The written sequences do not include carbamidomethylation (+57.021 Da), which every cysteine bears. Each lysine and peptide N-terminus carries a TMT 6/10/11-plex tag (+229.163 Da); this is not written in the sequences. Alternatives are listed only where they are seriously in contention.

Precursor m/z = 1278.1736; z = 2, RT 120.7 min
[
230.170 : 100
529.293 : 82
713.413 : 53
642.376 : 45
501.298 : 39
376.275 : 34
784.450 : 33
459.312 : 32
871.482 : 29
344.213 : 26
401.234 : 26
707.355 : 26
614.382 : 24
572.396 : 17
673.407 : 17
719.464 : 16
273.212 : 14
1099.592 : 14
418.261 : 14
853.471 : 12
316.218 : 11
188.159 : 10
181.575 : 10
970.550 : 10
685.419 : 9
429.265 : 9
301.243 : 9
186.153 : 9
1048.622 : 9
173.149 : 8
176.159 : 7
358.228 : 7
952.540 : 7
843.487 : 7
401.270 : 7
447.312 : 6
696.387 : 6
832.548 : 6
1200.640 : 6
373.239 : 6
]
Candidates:
1. NGQLAASVETAGDSELFLM(+15.99)K | firm
Modifications: oxidation on M19
Formula: C105[13C]8H185N25[15N]2O37S
Theoretical neutral mass: 2554.3354 Da
From protein: Fascin (Fscn1, Q61553)
Organism: Mus musculus
Precursor neutral mass: 2554.333 Da
Order not fixed by the main ion series: A11-M19
Fragment matches:
  230.170 cleaved tag
  316.218 a1
  344.213 b1
  373.239 a2
  376.275 y1
  401.234 b2
  459.312 y2-CH4SO
  501.298 a3
  529.293 b3
  572.396 y3-CH4SO
  614.382 a4
  642.376 b4
  685.419 a5
  696.387 b5-NH3
  713.413 b5
  719.464 y4-CH4SO
  784.450 b6
  832.548 y5-CH4SO
  843.487 a7
  853.471 b7-H2O
  871.482 b7
  952.540 b8-H2O
  970.550 b8
  1048.622 y7-CH4SO
  1099.592 b9
  1200.640 b10

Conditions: Species of origin: Mus musculus. The sample: strain: C57BL/6J background; material: hippocampus; time: postnatal day 20; extract: total proteome (phospho-enrichment flow-through), high-pH reversed-phase fraction; tmt mix: 5 control and 5 Ndr1/2 double knockout hippocampi; fraction: high-pH fraction 4. Digestion protease: trypsin. Instrument: Orbitrap Eclipse; fragmentation: HCD.